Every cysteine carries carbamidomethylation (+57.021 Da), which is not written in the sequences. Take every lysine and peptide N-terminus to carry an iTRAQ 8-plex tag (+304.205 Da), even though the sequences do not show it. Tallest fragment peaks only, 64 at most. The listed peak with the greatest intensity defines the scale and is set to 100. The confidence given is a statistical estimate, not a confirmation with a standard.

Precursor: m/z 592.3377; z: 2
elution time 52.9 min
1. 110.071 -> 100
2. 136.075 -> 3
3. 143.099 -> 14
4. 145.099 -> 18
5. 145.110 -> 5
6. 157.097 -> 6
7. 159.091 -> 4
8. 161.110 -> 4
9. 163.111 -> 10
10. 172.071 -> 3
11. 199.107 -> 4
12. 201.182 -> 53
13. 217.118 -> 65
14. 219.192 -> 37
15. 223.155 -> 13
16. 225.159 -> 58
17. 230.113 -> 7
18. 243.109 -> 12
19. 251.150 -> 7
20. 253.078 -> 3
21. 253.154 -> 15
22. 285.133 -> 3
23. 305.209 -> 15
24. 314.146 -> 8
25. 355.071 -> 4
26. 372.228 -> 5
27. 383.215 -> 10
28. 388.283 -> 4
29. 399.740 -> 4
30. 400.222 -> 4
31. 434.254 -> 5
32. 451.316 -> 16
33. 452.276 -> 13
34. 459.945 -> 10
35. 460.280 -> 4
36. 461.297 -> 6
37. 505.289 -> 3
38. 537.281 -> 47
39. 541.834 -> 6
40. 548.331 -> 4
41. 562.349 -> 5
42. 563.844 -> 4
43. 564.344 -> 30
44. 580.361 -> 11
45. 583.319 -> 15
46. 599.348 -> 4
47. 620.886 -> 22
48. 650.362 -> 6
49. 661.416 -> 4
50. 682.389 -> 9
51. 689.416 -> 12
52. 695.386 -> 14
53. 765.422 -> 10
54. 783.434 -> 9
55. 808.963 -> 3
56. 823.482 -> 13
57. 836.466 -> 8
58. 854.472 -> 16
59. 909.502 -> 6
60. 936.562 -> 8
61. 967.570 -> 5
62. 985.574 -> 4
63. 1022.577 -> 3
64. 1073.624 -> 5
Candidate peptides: {"FMVTALPT": "99%"}
Mods: only the fixed ones
Elemental formula: C48[13C]7H90N11[15N]O14S
Calculated monoisotopic mass: 1182.6625 Da
Share of listed intensity explained: 20%
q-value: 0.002
Protein: Thioredoxin-related transmembrane protein 1 (C7M84_022700, A0A423U5X6)
Peptide ends: one end was not made by the enzyme
Order not fixed by the main ion series: P7-T8
Fragment assignments:
  199.107 y2-18
  217.118 y2
  305.209 tag ion
  452.276 b1
  583.319 b2
  682.389 b3
  765.422 b4-18
  783.434 b4
  836.466 b5-18
  854.472 b5

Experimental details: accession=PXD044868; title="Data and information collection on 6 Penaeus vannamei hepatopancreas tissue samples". The material is from Penaeus vannamei. Conditions of this sample: material: hepatopancreas; treatment: white spot syndrome virus infection; time: 12 h post infection. The sample was digested using trypsin. Analysis was carried out on Q Exactive HF.